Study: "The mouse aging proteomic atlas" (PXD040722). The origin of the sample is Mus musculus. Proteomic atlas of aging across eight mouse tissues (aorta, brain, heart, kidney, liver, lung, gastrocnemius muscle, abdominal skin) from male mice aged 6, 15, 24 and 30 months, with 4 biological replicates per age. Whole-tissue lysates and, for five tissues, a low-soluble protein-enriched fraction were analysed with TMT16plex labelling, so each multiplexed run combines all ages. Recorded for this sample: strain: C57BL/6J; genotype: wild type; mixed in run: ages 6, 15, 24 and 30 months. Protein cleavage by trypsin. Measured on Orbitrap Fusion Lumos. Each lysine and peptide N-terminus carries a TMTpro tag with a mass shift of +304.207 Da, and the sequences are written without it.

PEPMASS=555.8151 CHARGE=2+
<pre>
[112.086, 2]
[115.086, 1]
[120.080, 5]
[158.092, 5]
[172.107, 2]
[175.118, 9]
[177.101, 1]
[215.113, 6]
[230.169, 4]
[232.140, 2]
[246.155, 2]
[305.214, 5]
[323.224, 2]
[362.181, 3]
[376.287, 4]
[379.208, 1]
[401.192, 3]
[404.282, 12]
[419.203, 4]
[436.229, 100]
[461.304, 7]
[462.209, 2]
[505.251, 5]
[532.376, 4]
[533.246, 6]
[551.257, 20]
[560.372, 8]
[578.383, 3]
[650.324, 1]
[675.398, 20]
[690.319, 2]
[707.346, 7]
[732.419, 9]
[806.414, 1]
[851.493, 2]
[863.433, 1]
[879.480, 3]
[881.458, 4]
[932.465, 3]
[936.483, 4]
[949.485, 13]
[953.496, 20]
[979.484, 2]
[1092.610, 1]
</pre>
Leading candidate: VGVN[+0.9840]GFGR
Est. probability: 99%
Other contenders: none close
Mods: deamidation on N4
Elemental formula: C43[13C]7H80N12[15N]2O14
Theoretical neutral mass: 1109.6154 Da
Precursor error: +0.2 ppm
Cleavages seen: 7 of 7
Neutral mass: 1109.616 Da
Order not fixed by the main ion series: none
Explained peaks: y1 at 175.118, y2 at 232.140, y3 at 379.208, y4 at 436.229, y5 at 551.257, y6 at 650.324, y7 at 707.346, b1 at 404.282, b2 at 461.304, b3 at 560.372, b4 at 675.398, b5 at 732.419, b6 at 879.480, y1-NH3 at 158.092, y2-NH3 at 215.113, y3-NH3 at 362.181, y4-NH3 at 419.203, y7-NH3 at 690.319, a1 at 376.287, a3 at 532.376, a6 at 851.493, R-NH3 immonium at 112.086, F immonium at 120.080, cleaved tag at 305.214